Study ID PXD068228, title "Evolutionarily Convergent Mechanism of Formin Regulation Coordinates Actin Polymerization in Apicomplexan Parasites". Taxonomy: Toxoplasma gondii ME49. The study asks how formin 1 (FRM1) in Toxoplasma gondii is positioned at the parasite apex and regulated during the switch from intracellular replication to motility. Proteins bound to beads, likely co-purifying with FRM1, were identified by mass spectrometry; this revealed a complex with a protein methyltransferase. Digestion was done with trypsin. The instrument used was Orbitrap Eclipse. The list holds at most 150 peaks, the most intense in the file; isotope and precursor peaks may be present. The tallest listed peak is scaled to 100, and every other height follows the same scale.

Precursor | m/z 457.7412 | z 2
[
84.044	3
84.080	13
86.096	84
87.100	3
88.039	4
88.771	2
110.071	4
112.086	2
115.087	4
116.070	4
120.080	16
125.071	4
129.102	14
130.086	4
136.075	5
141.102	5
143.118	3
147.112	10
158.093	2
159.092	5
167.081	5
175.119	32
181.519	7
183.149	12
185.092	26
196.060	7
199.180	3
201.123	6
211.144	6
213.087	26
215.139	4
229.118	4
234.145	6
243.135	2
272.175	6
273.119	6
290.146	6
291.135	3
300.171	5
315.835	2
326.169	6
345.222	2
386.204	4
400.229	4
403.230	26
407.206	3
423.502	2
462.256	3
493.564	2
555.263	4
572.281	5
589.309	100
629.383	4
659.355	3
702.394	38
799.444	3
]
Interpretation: DPIWLDR
Confidence: near certain, 99%
Precursor error: +2.3 ppm
Bonds covered: 6 of 6
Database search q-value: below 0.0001
From protein: Lanthionine synthetase C family protein (TGME49_213730, S8FC38)
Protein positions: 362-368
Species: Toxoplasma gondii
Annotated peaks: 589.31 is y4, 86.10 is L/I immonium, 702.39 is y5, 175.12 is y1, 185.09 is a2, 403.23 is y3, 213.09 is b2, 183.15 is int PI-CO, 273.12 is y2-NH3, 290.15 is y2, 272.18 is int IW-CO, 201.12 is int LD-CO, 211.14 is int PI, 326.17 is b3, 300.17 is int IW, 159.09 is W immonium, 572.28 is y4-NH3, 386.20 is y3-NH3, 229.12 is int LD, 400.23 is y6(2+), 88.04 is a1, 87.10 is L/I immonium iso1, 799.44 is y6, 158.09 is y1-NH3, 112.09 is R-NH3 immonium